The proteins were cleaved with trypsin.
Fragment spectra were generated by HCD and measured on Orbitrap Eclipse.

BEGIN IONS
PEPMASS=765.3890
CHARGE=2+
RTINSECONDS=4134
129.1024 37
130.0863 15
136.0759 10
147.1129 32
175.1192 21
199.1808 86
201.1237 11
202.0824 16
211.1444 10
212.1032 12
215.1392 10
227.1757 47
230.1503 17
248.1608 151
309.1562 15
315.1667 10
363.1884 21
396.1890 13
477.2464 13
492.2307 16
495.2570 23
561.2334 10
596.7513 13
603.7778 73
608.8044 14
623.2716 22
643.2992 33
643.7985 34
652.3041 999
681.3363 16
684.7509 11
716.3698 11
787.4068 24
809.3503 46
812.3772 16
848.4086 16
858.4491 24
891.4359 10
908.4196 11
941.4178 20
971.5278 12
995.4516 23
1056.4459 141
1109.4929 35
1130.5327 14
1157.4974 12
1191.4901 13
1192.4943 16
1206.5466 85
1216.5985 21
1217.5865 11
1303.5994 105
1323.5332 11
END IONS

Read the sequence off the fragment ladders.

Taking the precursor at m/z 765.3890 with its charge of 2+, we get a neutral mass of 1528.763 Da.

Here is the y series, read from the C-terminus and starting from water plus a proton (19.018):
y1 147.1129: +128.0951 = K
y2 248.1608: +101.0479 = T
y3 363.1884: +115.0276 = D
y4 492.2307: +129.0423 = E
y5 623.2716: +131.0409 = M
y6 809.3503: +186.0787 = W
y7 908.4196: +99.0693 = V
y8 995.4516: +87.0320 = S
y9 1109.4929: +114.0413 = N
y10 1206.5466: +97.0537 = P
y11 1303.5994: +97.0528 = P
Intact peptide (MH+) less the final y ion: 226.17 = a mass that would fit L/I + L/I

Result: (226.17 Da)PPNSVWMEDTK, incomplete where a mass is shown.

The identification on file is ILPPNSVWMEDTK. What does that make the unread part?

IL weighs 226.168, for the gap of 226.17.
Whole peptide: calculated 1528.760 Da, measured 1528.763.

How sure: 0.99
Annotation: 147.1129 = y1 +K; 248.1608 = y2 +T; 363.1884 = y3 +D; 492.2307 = y4 +E; 623.2716 = y5 +M; 809.3503 = y6 +W; 908.4196 = y7 +V; 995.4516 = y8 +S; 1109.4929 = y9 +N; 1206.5466 = y10 +P; 603.7778 = y10^2+; 1303.5994 = y11 +P; 652.3041 = y11^2+; 227.1757 = b2 +IL; 129.1024 = y1-H2O; 130.0863 = y1-NH3; 230.1503 = y2-H2O; 643.2992 = y11-H2O^2+; 199.1808 = a2; 202.0824 = int NS; 211.1444 = int LP; 212.1032 = int PN; 309.1562 = int PPN; 396.1890 = int PPNS; 495.2570 = int PPNSV; 681.3363 = int PPNSVW; 643.7985 = y11-H2O^2+ isotope